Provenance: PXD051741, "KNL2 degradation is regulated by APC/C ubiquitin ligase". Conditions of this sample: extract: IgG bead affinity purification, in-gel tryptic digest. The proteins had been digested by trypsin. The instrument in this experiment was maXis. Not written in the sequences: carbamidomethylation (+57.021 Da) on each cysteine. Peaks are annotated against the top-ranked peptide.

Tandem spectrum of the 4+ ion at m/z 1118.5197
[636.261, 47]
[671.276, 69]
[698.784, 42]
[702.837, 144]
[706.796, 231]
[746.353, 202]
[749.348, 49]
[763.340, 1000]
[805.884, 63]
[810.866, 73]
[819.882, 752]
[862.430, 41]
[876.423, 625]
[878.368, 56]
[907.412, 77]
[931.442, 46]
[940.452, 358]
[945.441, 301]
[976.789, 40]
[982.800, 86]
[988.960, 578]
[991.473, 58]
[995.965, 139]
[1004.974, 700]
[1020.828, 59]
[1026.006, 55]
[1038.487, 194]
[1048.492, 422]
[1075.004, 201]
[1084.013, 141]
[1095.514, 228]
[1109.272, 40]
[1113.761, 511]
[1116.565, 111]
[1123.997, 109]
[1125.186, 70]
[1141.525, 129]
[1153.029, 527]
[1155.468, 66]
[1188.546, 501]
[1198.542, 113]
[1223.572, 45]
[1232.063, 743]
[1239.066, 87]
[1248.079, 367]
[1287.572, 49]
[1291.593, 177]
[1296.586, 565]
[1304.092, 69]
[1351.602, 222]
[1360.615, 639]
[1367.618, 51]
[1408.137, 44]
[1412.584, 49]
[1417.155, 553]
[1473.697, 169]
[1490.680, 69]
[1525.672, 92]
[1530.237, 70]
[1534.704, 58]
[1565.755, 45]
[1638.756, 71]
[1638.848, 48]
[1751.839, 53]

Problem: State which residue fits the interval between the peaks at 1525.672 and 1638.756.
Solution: They sit 113.084 apart, and that matches leucine or isoleucine (L/I) (residue mass 113.084).

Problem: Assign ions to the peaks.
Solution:
y5 636.261
b11^2+ 671.276
y12^2+ 702.837
b12^2+ 706.796
y13^2+ 746.353
y6 749.348
b13^2+ 763.340
b14^2+ 819.882
y7 862.430
b15^2+ 876.423
b8 878.368
y25^3+ 907.412
b16-18^2+ 931.442
b16^2+ 940.452
y17^2+ 945.441
y27^3+ 982.800
y18^2+ 988.960
b17-18^2+ 995.965
b17^2+ 1004.974
y19^2+ 1038.487
b18^2+ 1048.492
b19-18^2+ 1075.004
b19^2+ 1084.013
y20^2+ 1095.514
b20^2+ 1141.525
y21^2+ 1153.029
b10 1155.468
y22^2+ 1188.546
b21^2+ 1198.542
y23^2+ 1232.063
b22-18^2+ 1239.066
b22^2+ 1248.079
y24-18^2+ 1287.572
b23^2+ 1291.593
y24^2+ 1296.586
y25-18^2+ 1351.602
y25^2+ 1360.615
b12 1412.584
y26^2+ 1417.155
y27^2+ 1473.697
b27^2+ 1490.680
b13 1525.672
y28^2+ 1530.237
y29^2+ 1565.755
b14 1638.756
b15 1751.839

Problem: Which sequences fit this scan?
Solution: NPDDHDALYNWALILQESADNVSPDSVSPSKDDLLEEACK
Est. probability: 85%
Other possibilities: PNDDHDALYNWALILQESADNVSPDSVSPSKDDLLEEACK, 10%
The peaks leave doubt about the order of one residue pair.

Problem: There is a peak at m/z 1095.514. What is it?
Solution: The signal at m/z 1095.514 is annotated y20^2+: the last 20 residues (NVSPDSVSPSKDDLLEEACK), charge 2+.